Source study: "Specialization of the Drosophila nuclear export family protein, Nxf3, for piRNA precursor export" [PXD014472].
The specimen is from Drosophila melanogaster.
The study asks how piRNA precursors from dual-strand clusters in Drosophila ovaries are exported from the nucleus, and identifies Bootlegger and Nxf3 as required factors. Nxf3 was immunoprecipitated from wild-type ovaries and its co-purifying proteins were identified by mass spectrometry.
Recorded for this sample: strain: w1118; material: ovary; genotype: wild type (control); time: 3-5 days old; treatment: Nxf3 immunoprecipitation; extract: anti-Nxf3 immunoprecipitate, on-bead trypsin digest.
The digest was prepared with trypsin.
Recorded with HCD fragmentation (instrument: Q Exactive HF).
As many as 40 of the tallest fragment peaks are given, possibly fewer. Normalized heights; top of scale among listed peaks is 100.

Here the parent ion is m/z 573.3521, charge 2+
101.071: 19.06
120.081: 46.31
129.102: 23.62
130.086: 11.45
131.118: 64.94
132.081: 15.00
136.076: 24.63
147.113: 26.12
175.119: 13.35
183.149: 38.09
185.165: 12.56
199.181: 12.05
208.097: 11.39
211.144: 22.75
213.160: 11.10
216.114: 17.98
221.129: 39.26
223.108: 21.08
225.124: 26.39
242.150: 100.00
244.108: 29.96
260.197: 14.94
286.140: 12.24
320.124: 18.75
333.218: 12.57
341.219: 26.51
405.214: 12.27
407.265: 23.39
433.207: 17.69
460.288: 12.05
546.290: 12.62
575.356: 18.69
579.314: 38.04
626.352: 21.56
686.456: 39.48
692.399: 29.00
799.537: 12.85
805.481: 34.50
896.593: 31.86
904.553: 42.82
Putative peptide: LQVLIGDFLK
Match confidence: very strong
Elemental formula: C55H92N12O14
Calculated mass: 1144.6856 Da
Intensity explained: 52%
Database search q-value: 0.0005
Protein match: Probable dimethyladenosine transferase (CG11837, Q9VAQ5)
Position in protein: 100-109
Residues the ladder does not order: L1-Q2, G6-D7
Ion assignments: imm. Q at 101.071, imm. F at 120.081, y1-H2O at 129.102, y1-NH3 at 130.086, y1 at 147.113, int VL-CO at 185.165, int VL at 213.160, b2-NH3 at 225.124, b2 at 242.150, y2 at 260.197, int IGD at 286.140, int GDF at 320.124, b3 at 341.219, y3 at 407.265, int IGDF at 433.207, y5 at 579.314, y6 at 692.399, y7 at 805.481, y8 at 904.553